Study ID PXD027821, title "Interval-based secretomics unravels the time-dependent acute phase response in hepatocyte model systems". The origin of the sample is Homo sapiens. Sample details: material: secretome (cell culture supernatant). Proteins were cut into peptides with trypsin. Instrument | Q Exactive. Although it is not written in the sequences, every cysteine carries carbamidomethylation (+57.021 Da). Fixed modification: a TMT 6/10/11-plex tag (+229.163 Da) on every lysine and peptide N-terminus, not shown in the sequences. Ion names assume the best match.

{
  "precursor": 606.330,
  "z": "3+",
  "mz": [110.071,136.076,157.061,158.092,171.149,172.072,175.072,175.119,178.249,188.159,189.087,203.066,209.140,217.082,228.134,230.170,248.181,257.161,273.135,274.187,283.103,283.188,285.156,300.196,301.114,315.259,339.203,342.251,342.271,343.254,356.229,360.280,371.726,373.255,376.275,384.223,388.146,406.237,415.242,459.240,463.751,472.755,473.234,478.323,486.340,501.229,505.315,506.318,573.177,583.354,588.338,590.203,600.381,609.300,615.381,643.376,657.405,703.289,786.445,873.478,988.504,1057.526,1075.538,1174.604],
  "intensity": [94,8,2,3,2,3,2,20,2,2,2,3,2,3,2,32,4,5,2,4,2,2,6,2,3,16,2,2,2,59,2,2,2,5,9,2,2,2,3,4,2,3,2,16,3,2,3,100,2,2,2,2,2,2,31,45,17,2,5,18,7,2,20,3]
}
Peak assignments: 175.119 = y1 +R; 274.187 = y2 +V; 373.255 = y3 +V; 486.340 = y4 +L; 600.381 = y5 +N; 657.405 = y6 +G; 786.445 = y7 +E; 873.478 = y8 +S; 988.504 = y9 +D; 1075.538 = y10 +S; 1174.604 = y11 +V; 343.254 = b1 +L; 506.318 = b2 +Y; 643.376 = b3 +H; 371.726 = b4(2+) +V; 415.242 = b5(2+) +S; 472.755 = b6(2+) +D; 609.300 = b9(2+) +SEG; 158.092 = y1-NH3; 257.161 = y2-NH3; 356.229 = y3-NH3; 583.354 = y5-NH3; 1057.526 = y10-H2O; 406.237 = b5-H2O(2+); 463.751 = b6-H2O(2+); 315.259 = a1; 478.323 = a2; 615.381 = a3; 172.072 = int(GN); 175.072 = int(SD-CO); 189.087 = int(SE-CO); 203.066 = int(SD); 217.082 = int(SE); 228.134 = int(NL); 283.103 = int(EGN-H2O); 285.156 = int(GNL); 301.114 = int(EGN); 384.223 = int(GNLV); 388.146 = int(SEGN); 110.071 = immonium H; 136.076 = immonium Y; 230.170 = whole tag
Rank 1: LYHVSDSEGNLVVR
Estimated probability: 0.99
Mods: only the fixed ones | Calculated mass: 1815.9682 Da | Bonds covered: 13 of 13 | Protein: Villin-1 (VIL1, P09327) | Organism: Homo sapiens | Order taken from the database: none